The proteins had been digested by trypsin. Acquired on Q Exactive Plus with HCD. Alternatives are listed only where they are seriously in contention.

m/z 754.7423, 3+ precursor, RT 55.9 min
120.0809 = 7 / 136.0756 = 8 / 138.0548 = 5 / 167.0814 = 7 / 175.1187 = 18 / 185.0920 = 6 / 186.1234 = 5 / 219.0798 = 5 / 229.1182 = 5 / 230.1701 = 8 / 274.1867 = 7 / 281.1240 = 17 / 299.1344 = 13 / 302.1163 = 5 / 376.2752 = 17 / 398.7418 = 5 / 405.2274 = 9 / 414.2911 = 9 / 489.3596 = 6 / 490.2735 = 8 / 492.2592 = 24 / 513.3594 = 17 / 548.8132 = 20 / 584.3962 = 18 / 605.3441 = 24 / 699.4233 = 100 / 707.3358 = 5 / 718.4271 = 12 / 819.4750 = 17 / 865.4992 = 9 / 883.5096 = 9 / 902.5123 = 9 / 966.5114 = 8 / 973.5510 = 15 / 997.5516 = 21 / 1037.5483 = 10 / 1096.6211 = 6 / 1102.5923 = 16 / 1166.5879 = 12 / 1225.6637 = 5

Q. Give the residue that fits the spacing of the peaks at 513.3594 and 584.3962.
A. For a gap of 71.0368, the match is alanine (A), with residue mass 71.0371.

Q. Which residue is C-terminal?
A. R = arginine.

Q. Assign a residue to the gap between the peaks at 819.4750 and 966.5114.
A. Between the peaks lies a gap of 147.0364, matching methionine (M) with oxidation, for which the residue mass is 147.0354.

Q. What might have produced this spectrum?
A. (tmt)-ALVADPSNVEAM(ox)TLLSMVR
Assignment confidence: secure, 99%

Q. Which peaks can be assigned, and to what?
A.
- 699.42: b5
- 605.34: y5
- 492.26: y4
- 997.55: b8
- 175.12: y1
- 584.40: b4
- 513.36: b3
- 281.12: PSN-H2O internal
- 819.48: y7
- 1102.59: y10-CH4SO
- 973.55: y9-CH4SO
- 299.13: PSN internal
- 1166.59: y10
- 718.43: y6
- 1037.55: y9
- 414.29: b2
- 865.50: b7-H2O
- 405.23: y3
- 883.51: b7
- 902.51: y8-CH4SO
- 230.17: intact tag
- 966.51: y8
- 274.19: y2
- 167.08: PS-H2O internal
- 1096.62: b9
- 185.09: PS internal
- 229.12: VE internal
- 1225.66: b10
- 219.08: AM(ox) internal

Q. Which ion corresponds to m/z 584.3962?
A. m/z 584.3962 is labelled b4, which refers to the first 4 residues (ALVA), charge 1+.